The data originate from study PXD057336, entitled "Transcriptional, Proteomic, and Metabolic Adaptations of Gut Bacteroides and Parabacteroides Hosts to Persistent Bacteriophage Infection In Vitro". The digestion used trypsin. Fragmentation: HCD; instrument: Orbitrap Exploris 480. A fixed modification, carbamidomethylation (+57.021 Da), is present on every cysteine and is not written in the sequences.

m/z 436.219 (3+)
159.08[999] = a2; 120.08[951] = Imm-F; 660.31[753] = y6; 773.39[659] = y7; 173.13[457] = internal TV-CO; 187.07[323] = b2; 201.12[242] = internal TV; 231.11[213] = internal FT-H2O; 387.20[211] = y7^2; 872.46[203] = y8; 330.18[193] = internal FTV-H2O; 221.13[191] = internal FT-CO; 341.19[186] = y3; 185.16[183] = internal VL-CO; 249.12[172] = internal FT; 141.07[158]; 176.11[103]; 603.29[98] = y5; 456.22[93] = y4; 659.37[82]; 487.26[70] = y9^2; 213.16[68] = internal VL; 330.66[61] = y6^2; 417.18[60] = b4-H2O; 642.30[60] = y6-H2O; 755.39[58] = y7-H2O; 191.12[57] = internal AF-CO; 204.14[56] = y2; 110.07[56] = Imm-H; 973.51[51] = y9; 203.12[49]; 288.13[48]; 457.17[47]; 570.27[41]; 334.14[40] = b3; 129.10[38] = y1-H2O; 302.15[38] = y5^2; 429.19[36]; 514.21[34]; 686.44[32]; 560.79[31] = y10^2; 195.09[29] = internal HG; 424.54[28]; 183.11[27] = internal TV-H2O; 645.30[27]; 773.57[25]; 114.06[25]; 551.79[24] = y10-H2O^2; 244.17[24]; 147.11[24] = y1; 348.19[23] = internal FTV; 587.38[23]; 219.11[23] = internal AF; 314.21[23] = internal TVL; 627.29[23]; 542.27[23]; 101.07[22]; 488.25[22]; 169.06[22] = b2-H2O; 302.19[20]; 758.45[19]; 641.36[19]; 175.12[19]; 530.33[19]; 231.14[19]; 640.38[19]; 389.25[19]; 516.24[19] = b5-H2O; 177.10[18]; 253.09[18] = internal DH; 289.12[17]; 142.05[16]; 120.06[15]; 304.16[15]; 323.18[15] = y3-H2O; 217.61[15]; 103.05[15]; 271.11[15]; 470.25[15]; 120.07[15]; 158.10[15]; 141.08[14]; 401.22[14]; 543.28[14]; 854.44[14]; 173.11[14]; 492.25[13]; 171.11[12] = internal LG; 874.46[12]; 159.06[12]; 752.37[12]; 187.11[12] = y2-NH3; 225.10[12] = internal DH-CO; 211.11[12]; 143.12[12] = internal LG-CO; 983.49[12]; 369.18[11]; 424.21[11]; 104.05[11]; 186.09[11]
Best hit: DAFTVLGFDHGK
Chance of being right: 99%
Next best: none
Calculated monoisotopic mass: 1305.6354 Da
Explained intensity: 84%
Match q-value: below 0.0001
Measured neutral mass: 1305.635 Da